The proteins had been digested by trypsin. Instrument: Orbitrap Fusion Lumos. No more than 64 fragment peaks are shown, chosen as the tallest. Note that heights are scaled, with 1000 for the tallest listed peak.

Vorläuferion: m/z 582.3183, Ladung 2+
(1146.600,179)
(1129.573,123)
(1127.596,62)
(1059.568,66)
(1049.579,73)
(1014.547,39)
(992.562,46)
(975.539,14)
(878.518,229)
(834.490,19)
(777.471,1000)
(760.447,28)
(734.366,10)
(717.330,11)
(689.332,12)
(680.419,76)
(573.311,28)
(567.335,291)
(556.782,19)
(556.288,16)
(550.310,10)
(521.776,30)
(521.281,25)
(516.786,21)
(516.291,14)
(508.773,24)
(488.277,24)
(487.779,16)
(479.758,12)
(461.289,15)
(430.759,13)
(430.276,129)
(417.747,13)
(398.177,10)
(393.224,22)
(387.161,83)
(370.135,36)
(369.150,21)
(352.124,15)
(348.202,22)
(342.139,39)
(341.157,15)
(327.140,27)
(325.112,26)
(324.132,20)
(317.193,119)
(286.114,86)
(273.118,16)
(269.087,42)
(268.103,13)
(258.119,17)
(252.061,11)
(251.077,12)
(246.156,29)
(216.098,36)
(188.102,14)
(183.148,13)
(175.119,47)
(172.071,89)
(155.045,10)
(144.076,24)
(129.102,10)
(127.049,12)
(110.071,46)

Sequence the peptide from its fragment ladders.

Neutral mass 1162.622 Da (precursor m/z 582.3183, 2+).

Reading from the C-terminal end, the y series starts at water plus a proton (19.018):
y1 175.119: +156.101 = R
y2 246.156: +71.037 = A
y3 317.193: +71.037 = A
y4 430.276: +113.083 = L/I
y5 567.335: +137.059 = H
y6 680.419: +113.084 = L/I
y7 777.471: +97.052 = P
y8 878.518: +101.047 = T
y9 992.562: +114.044 = N
y10 1049.579: +57.017 = G
Step from the last y ion to MH+: 114.05 = N

Series: b; read from: N-terminus; start: a proton (1.007):
b2 172.071: +171.064 = a gap that fits G + N (order open)
b3 286.114: +114.043 = N
b4 387.161: +101.047 = T

Sequence matched: NGNTPLHIAAR (theoretical mass 1162.621 Da). The steps do not tell L from I, so the letters chosen there are not shown by the ladders.

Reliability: secure
Peak annotations: 110.071: immonium H, 144.076: a2, 155.045: b2-17, 172.071: b2, 175.119: y1, 188.102: internal NT-28, 216.098: internal NT, 246.156: y2, 258.119: a3, 268.103: b3-18, 269.087: b3-17, 273.118: internal GNT, 286.114: b3, 317.193: y3, 348.202: internal PLH, 369.150: b4-18, 370.135: b4-17, 387.161: b4, 393.224: internal HIAA, 430.276: y4, 430.759: y8-18^2, 461.289: internal PLHI, 487.779: y9-18^2, 516.291: y10-18^2, 516.786: y10-17^2, 550.310: y5-17, 567.335: y5, 573.311: precursor-18^2, 680.419: y6, 717.330: b7-17, 760.447: y7-17, 777.471: y7, 878.518: y8, 975.539: y9-17, 992.562: y9, 1049.579: y10